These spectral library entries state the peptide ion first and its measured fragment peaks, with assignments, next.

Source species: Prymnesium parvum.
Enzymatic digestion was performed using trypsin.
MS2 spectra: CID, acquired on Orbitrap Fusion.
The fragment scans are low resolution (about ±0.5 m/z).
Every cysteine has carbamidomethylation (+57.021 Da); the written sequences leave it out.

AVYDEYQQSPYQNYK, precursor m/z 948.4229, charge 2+
- 310.19 <8> "y2"
- 403.30 <6>
- 424.23 <13> "y3"
- 424.58 <5>
- 425.16 <5>
- 535.26 <9> "y4-NH3"
- 536.18 <6>
- 552.32 <17> "y4"
- 560.25 <9> "b5-H2O"
- 578.18 <13> "b5"
- 669.08 <9>
- 714.25 <4>
- 719.50 <5>
- 723.43 <8> "b6-H2O"
- 725.27 <4>
- 741.23 <13> "b6"
- 741.61 <10>
- 742.26 <17>
- 756.36 <5>
- 781.14 <8>
- 782.46 <8>
- 795.59 <5>
- 797.52 <5>
- 812.42 <98> "y6"
- 813.41 <77>
- 814.28 <5>
- 814.60 <7>
- 828.27 <6>
- 852.25 <4>
- 853.27 <7>
- 855.48 <7>
- 860.35 <8>
- 863.43 <9> "y13^2+"
- 863.94 <23>
- 869.43 <17> "b7"
- 870.39 <21>
- 887.34 <6>
- 899.50 <86> "y7"
- 899.98 <8>
- 900.45 <100>
- 900.99 <10>
- 901.46 <21>
- 927.61 <5>
- 931.23 <16>
- 931.71 <13>
- 937.01 <5>
- 939.91 <13>
- 940.32 <21>
- 940.80 <12>
- 979.32 <8>
- 980.51 <9> "b8-NH3"
- 981.41 <6> "b8-NH3 M+1"
- 997.43 <35> "b8"
- 997.86 <15>
- 998.46 <58>
- 999.16 <5>
- 1010.41 <14> "y8-NH3"
- 1011.55 <12>
- 1027.43 <23> "y8"
- 1028.50 <24>
- 1029.18 <6>
- 1048.55 <6>
- 1049.27 <5>
- 1066.40 <5> "b9-H2O"
- 1067.47 <10> "b9-NH3"
- 1068.41 <4> "b9-NH3 M+1"
- 1084.52 <48> "b9"
- 1085.48 <47>
- 1086.11 <10>
- 1086.52 <12>
- 1139.64 <10>
- 1140.53 <5>
- 1155.23 <5>
- 1155.57 <15> "y9"
- 1155.92 <10>
- 1156.58 <31>
- 1157.37 <7>
- 1157.73 <6>
- 1222.55 <5>
- 1229.71 <5>
- 1302.65 <5>
- 1318.66 <6> "y10"
- 1319.62 <25>
- 1320.66 <6>
- 1345.50 <10>
- 1430.64 <5> "y11-NH3"
- 1448.47 <8>
- 1448.89 <7>
- 1472.54 <11> "b12"
- 1473.65 <26>
- 1474.59 <8>
- 1562.77 <6> "y12"
- 1563.71 <7> "y12 M+1"
- 1586.59 <7> "b13"
- 1587.39 <5> "b13 M+1"
- 1587.88 <7>
- 1588.47 <4>
- 1750.60 <11>
- 1750.95 <7>
- 1751.82 <5>
Chance of being right: 99%